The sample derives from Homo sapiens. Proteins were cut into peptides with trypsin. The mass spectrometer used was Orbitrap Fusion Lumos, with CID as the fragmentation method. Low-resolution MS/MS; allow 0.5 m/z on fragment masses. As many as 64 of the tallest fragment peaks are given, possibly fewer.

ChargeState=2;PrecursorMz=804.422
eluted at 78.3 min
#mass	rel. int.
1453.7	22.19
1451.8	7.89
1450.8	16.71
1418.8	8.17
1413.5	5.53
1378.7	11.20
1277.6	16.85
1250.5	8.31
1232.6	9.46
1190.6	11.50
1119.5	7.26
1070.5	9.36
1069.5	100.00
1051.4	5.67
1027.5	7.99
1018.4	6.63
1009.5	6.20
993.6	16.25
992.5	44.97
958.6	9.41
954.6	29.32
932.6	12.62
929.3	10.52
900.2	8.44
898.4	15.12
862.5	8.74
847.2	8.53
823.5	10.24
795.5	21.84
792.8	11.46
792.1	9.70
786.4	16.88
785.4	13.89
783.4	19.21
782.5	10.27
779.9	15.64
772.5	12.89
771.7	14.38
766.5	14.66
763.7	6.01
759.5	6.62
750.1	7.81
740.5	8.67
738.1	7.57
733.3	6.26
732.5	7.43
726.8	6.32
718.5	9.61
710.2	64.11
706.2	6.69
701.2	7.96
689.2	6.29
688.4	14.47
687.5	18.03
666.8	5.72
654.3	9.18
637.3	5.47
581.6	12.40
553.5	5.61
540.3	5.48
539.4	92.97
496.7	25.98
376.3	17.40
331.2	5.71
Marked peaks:
ion	m/z
b7	1069.5
y2	539.4
b4	710.2
b6	954.6
y1	376.3
y8	1277.6
y5	898.4
y4	785.4
y7	1190.6
b5	823.5
b8	1232.6
b7 13C	1070.5
y3	654.3
y6	1027.5
y6-H2O	1009.5
b1	331.2
b7-H2O	1051.4
y2 13C	540.3
y3-NH3	637.3
Possible peptides:
  [TMT6plex]-TSYELMDYK[TMT6plex] - secure, 99%
Modified residues: a TMT 6/10/11-plex tag on the N-terminus and a TMT 6/10/11-plex tag on K9 | Molecular formula: C67[13C]8H116N12[15N]2O22S | Monoisotopic mass: 1606.8318 Da | Share of listed intensity explained: 45% | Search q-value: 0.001 | Observed mass: 1606.829 Da | Order taken from the database: none